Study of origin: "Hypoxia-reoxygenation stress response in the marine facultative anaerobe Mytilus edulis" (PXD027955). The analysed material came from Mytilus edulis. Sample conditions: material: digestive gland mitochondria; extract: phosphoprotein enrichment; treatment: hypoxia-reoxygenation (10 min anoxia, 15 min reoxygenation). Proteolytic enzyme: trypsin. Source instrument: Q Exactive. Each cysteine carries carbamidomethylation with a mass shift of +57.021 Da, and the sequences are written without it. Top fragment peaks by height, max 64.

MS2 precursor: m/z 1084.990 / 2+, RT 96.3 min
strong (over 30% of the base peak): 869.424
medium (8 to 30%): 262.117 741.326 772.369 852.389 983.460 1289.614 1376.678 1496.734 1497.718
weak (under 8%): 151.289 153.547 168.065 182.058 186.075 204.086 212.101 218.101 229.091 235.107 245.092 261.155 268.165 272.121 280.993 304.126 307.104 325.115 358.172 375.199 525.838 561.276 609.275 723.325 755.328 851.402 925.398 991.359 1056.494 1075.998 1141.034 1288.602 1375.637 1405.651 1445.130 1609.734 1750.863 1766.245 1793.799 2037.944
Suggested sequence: FNNPSSFSGFTNPPNWNNK - 0.99
Mods: none | Chemical formula: C98H133N27O30 | Calculated monoisotopic mass: 2167.9712 Da | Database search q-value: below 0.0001 | Measured neutral mass: 2167.965 Da | Order taken from the database: F1-N2, N3-S5, S6-F7, G9-T11, P14-N15, N18-K19
Annotation:
261.155,y2
375.199,y3
561.276,y4
772.369,y6
869.424,y7
983.460,y8
1288.602,y11
1375.637,y12
1609.734,y14
262.117,b2
358.172,y3-NH3
852.389,y7-NH3
245.092,b2-NH3
212.101,internal-NP
229.091,internal-NN
235.107,internal-SF
272.121,internal-PSS
609.275,internal-PPNWN